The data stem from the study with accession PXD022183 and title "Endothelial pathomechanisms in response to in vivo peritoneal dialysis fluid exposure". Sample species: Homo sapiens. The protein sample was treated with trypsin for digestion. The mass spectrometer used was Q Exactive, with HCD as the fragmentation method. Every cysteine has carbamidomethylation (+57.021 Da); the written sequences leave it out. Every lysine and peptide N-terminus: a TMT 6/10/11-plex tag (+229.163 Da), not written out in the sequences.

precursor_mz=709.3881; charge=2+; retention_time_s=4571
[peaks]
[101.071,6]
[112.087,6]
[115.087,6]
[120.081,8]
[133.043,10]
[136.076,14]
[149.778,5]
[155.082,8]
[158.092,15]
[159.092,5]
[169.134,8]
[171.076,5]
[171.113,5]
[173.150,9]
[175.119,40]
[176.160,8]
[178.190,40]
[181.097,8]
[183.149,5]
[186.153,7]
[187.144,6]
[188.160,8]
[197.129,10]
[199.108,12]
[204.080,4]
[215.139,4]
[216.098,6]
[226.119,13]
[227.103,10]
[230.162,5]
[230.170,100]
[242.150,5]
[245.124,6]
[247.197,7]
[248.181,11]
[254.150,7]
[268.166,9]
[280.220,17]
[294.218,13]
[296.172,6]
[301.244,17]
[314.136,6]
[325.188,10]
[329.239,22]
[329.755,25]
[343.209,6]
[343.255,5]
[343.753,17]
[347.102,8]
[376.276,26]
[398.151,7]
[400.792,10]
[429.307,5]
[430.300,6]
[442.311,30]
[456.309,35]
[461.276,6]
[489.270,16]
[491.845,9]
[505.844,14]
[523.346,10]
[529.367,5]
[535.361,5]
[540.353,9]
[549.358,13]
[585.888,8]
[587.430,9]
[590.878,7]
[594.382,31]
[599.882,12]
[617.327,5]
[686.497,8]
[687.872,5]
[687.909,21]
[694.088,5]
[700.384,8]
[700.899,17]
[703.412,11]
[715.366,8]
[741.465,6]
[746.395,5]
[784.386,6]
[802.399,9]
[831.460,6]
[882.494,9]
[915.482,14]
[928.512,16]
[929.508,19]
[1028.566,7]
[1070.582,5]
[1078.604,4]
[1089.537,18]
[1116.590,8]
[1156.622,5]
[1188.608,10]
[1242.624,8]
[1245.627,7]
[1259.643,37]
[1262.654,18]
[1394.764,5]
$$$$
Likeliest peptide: VCPESLLQSR [high]
PTMs: only the fixed ones
Chemical formula: C57[13C]4H105N16[15N]O19S
Mass error: +1.3 ppm
Share of listed intensity explained: 30%
From protein: Inositol 1,4,5-triphosphate receptor associated 2 (IRAG2, Q12912)
Fragment ions:
101.071 immonium Q
112.087 immonium R-NH3
133.043 immonium C(cam)
158.092 y1-NH3
175.119 y1
230.170 whole tag
245.124 y2-NH3
301.244 a1
329.239 b1
461.276 a2
489.270 b2
700.384 p-H2O++
703.412 y6
715.366 b4
784.386 b5-H2O
802.399 b5
915.482 b6
929.508 y8
1028.566 b7
1089.537 y9
1156.622 b8